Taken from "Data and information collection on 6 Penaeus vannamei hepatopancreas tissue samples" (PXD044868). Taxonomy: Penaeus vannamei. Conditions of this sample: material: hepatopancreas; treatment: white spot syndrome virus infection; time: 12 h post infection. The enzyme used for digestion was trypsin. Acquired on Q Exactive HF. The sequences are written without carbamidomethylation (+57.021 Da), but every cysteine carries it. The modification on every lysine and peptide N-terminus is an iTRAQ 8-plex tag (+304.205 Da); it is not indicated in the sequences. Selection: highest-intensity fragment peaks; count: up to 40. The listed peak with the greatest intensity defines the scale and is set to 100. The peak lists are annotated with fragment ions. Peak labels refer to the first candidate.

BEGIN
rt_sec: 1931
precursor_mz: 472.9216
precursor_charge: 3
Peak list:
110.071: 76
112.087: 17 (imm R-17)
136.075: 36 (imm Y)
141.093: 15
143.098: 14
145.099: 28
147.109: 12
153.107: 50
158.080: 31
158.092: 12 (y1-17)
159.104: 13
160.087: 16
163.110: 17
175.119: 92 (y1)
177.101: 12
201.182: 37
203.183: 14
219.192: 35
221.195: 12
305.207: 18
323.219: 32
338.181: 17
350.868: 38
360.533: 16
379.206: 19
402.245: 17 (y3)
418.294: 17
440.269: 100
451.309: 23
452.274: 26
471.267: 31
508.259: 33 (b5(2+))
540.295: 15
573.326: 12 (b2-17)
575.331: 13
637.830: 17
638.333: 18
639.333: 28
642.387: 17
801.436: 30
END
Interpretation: REYFDLNR
Certainty: 20%
Close rivals: FNLRDEYR (confidence 15%)
Precursor neutral mass: 1415.743 Da